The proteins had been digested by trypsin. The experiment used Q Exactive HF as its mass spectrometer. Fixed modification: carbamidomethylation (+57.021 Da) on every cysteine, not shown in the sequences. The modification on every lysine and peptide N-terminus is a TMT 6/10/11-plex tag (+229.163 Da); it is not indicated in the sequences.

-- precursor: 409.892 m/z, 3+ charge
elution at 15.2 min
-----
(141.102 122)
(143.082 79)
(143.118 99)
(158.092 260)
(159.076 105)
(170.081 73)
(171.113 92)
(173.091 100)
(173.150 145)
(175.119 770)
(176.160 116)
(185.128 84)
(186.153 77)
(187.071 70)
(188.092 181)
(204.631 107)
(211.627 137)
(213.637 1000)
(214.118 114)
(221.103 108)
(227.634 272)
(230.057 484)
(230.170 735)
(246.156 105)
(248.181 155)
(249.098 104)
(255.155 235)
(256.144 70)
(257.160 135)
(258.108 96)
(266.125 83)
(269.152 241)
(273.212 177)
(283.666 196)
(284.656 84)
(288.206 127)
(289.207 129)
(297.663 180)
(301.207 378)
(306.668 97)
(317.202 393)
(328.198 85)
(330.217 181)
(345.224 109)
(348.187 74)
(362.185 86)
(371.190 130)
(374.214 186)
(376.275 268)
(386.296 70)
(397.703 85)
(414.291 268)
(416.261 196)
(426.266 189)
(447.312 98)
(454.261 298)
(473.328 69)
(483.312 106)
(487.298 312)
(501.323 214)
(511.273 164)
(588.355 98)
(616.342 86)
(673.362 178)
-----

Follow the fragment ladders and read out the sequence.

The precursor, m/z 409.892 with charge state 3+, has neutral mass 1226.654 Da.

y series from the C-terminal end, starting value H2O + H+ (19.018):
y1 175.119: +156.101 = R
y3 345.224: +170.105 = a gap, perhaps A + V, or G + L/I
y4 416.261: +71.037 = A
y5 487.298: +71.037 = A
y6 616.342: +129.044 = E
y7 673.362: +57.020 = G
How far from the last y ion to MH+? 554.30 = an unresolved gap

b series, N-terminal end first, starting from the mass of a proton (1.007):
b1 317.202: +316.195 = S with the terminal +229.16
b2 454.261: +137.059 = H

b 454.261 plus y 673.362 differs from the neutral mass plus two protons by 101.05 = T

Reading, N- to C-terminus: SHTGEAA<170.105>R (unresolved stretches are given as masses).

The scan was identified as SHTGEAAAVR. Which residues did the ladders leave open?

The gap of 170.105 is AV, calculated 170.106.
Its calculated mass is 1226.657 Da, and the precursor gives 1226.654.

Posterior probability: 99%
Labelled peaks: 175.12 [y1], 230.17 [whole tag], 317.20 [b1], 487.30 [y5], 454.26 [b2], 227.63 [b2²⁺], 158.09 [y1-NH3], 269.15 [b3-H2O²⁺], 416.26 [y4], 426.27 [a2], 297.66 [b4-H2O²⁺], 673.36 [y7], 257.16 [y2-NH3], 371.19 [b5²⁺], 289.21 [a1], 214.12 [int. AAA], 345.22 [y3], 306.67 [b4²⁺], 258.11 [int. GEA], 362.19 [b5-H2O²⁺], 616.34 [y6], 397.70 [b6-H2O²⁺], 328.20 [y3-NH3]